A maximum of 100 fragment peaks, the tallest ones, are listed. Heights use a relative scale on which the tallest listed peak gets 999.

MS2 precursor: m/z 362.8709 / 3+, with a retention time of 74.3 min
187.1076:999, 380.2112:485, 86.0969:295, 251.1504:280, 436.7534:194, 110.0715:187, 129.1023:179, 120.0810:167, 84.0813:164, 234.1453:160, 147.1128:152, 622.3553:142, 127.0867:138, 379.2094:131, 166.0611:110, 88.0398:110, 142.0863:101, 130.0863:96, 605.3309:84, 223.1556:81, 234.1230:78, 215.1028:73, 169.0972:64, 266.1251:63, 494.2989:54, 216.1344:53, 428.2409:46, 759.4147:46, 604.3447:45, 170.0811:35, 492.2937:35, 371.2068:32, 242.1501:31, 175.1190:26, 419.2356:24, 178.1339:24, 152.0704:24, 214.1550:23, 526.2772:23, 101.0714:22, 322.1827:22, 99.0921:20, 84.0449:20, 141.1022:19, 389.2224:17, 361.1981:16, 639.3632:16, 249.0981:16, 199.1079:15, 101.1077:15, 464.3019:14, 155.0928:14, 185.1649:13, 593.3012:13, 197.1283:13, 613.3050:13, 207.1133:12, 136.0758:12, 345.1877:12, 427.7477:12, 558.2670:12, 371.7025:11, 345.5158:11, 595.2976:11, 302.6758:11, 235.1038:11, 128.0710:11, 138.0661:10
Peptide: DVLHQIFSK, confident, 99%
Elemental formula: C50H79N13O14; Monoisotopic mass: 1085.5869 Da; Matched intensity: 83%; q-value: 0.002; Measured neutral mass: 1085.591 Da; Termini: one end was not made by the enzyme; Residues whose order the peaks leave open: D1-V2, I6-F7
Marked peaks:
187.11 a2
380.21 y6(2+)
86.10 L/I immonium
251.15 int(LH)
436.75 y7(2+)
110.07 H immonium
129.10 y1-18
120.08 F immonium
84.08 K-17 immonium
234.15 y2
147.11 y1
622.36 y5
379.21 int(LHQ)
88.04 a1
130.09 y1-17
605.33 y5-17
223.16 int(LH-28)
215.10 b2
266.13 int(HQ)
494.30 y4
216.13 y2-18
428.24 y7-17(2+)
759.41 y6
604.34 y5-18
492.29 int(LHQI)
371.21 y6-18(2+)
242.15 int(QI)
214.16 int(QI-28)
526.28 int(HQIF)
101.07 Q immonium
84.04 Q-17 immonium
101.11 K immonium
593.30 b5
345.19 b6-17(2+)
427.75 y7-18(2+)
302.68 y5-18(2+)

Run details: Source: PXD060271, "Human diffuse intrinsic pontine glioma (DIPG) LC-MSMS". Species of origin: Homo sapiens. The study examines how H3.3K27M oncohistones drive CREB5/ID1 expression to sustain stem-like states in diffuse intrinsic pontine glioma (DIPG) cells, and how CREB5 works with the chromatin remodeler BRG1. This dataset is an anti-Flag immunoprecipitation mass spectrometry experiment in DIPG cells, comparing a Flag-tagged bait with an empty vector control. Sample details: material: cells; extract: anti-Flag immunoprecipitation. Enzymatic digestion was performed using trypsin. Mass spectrometer Q Exactive HF, fragmentation HCD.